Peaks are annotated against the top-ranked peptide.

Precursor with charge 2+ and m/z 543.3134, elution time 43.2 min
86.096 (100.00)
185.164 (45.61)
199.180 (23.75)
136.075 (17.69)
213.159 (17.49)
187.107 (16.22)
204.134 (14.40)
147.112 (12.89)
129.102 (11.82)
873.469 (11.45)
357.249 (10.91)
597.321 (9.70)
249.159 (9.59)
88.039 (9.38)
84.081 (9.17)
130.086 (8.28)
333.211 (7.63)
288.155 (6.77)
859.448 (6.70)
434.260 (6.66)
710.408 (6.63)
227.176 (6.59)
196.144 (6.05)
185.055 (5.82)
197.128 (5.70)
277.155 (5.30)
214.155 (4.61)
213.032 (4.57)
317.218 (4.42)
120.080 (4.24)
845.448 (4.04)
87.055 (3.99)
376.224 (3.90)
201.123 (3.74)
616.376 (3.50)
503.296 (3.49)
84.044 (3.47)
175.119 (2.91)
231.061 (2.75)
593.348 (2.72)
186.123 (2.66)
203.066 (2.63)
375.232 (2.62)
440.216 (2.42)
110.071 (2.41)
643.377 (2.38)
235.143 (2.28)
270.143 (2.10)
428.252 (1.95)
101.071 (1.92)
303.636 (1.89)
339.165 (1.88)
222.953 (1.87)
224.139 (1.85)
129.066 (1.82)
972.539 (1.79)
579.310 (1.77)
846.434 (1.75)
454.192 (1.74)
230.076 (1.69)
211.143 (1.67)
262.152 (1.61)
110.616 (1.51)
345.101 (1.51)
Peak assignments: [(86.096, "imm. L/I"), (185.164, "a2"), (136.075, "imm. Y"), (213.159, "b2"), (147.112, "y1"), (129.102, "y1-H2O"), (873.469, "y6"), (597.321, "y4"), (249.159, "YL-CO internal"), (84.081, "imm. K-NH3"), (130.086, "y1-NH3"), (333.211, "y2"), (288.155, "TK[+58.0055] internal"), (434.260, "y3"), (710.408, "y5"), (277.155, "YL internal"), (376.224, "b3"), (440.216, "YLY internal"), (270.143, "TK[+58.0055]-H2O internal"), (972.539, "y7"), (579.310, "y4-H2O")]
Proposed sequence: IVYLYTK[+58.0055]K
Confidence: 75%
Measured neutral mass: 1084.612 Da

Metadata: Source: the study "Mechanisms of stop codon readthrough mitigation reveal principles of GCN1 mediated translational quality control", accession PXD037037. Species listed for the study: Caenorhabditis elegans and Homo sapiens. Protease: trypsin. Setup: Q Exactive HF, HCD.